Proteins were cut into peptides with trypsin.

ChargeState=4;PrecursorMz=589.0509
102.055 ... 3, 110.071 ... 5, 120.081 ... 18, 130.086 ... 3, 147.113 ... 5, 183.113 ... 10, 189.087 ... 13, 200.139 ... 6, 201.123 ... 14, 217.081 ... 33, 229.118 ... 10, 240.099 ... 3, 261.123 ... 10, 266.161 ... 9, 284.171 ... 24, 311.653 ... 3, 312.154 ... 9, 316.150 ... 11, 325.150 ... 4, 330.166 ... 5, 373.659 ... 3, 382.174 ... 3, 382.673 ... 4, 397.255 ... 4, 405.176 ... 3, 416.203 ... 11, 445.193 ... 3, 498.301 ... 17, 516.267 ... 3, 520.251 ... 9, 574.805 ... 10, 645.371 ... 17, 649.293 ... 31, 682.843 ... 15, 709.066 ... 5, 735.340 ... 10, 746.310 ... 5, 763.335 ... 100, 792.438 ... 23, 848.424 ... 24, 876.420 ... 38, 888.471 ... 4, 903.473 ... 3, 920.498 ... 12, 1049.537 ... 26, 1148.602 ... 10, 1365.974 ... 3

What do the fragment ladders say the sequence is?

Neutral mass 2352.174 Da (precursor m/z 589.0509, 4+).

y ions, from the C-terminus, starting at water plus a proton (19.018):
y1 147.113: +128.095 = K
y2 284.171: +137.058 = H
y3 397.255: +113.084 = L/I
y4 498.301: +101.046 = T
y5 645.371: +147.070 = F
y6 792.438: +147.067 = F
y7 920.498: +128.060 = Q
y8 1049.537: +129.039 = E
y9 1148.602: +99.065 = V
MH+ - last y ion: 1204.58 = a gap, not read here

b series | from N-terminus | start H+ (1.007):
b? 520.251: +519.244 = a gap, not read here
b? 649.293: +129.042 = E
b? 763.335: +114.042 = N
b? 876.420: +113.085 = L/I

b 876.420 plus y 1148.602 differs from the neutral mass plus two protons by 329.17 = a gap, not read here

Putting the steps together: <519.244>ENL<329.17>VEQFFTLHK. This is not a full sequence. Any L could be I.

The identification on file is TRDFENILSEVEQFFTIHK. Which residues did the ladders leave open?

TRDF weighs 519.244, for the gap of 519.244.
LSE weighs 329.159, for the gap of 329.17.
The peptide's calculated mass is 2352.175 Da.

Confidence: very strong, 99%
Fragment assignments: 763.34 (b(6)), 876.42 (b(7)), 217.08 (internal-SE), 649.29 (b(5)), 1049.54 (y(8)), 848.42 (a(7)), 284.17 (y(2)), 792.44 (y(6)), 120.08 (imm. F), 498.30 (y(4)), 645.37 (y(5)), 682.84 (y(11)²⁺), 201.12 (internal-LS), 189.09 (internal-SE-CO), 920.50 (y(7)), 316.15 (internal-SEV), 229.12 (internal-EV), 735.34 (a(6)), 1148.60 (y(9)), 574.81 (y(9)²⁺), 183.11 (internal-LS-H2O), 520.25 (b(4)), 312.15 (internal-LSE-H2O), 266.16 (y(2)-H2O), 147.11 (y(1)), 110.07 (imm. H), 330.17 (internal-LSE), 746.31 (b(6)-NH3), 325.15 (b(5)²⁺), 397.26 (y(3)), 445.19 (internal-SEVE), 903.47 (y(7)-NH3), 382.17 (b(6)²⁺), 102.06 (imm. E), 405.18 (internal-EQF), 373.66 (b(6)-NH3²⁺), 516.27 (y(8)-H2O²⁺), 130.09 (y(1)-NH3)